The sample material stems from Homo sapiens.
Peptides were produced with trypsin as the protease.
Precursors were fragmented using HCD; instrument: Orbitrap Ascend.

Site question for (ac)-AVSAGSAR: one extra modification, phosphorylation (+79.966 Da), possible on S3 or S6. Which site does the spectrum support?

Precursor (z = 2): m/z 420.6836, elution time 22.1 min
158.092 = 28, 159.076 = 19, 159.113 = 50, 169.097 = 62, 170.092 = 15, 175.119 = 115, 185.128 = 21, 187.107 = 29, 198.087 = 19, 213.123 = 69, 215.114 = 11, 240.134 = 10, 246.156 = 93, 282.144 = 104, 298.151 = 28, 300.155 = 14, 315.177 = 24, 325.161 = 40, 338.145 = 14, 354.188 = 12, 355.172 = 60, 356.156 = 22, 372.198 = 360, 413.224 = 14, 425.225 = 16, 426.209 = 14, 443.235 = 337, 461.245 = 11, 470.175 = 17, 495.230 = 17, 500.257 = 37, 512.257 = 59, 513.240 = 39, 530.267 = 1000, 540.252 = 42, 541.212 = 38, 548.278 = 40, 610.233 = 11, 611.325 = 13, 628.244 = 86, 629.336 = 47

There is a fit between b3 at 300.155, y4 at 470.175 and y5 at 541.212 and S6, and none between b3 at 300.155, y4 at 470.175 and y5 at 541.212 and S3. Answer: S6 ((ac)-AVSAGS(ph)AR).

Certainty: 99%
Peak identities: 158.092 -> y1-NH3 | 159.076 -> SA internal | 159.113 -> VS-CO internal | 169.097 -> VS-H2O internal | 175.119 -> y1 | 185.128 -> a2 | 187.107 -> VS internal | 213.123 -> b2 | 246.156 -> y2 | 282.144 -> b3-H2O | 300.155 -> b3 | 315.177 -> y3-H3PO4 | 372.198 -> y4-H3PO4 | 443.235 -> y5-H3PO4 | 470.175 -> y4 | 530.267 -> y6-H3PO4 | 541.212 -> y5 | 610.233 -> y6-H2O | 628.244 -> y6 | 629.336 -> y7-H3PO4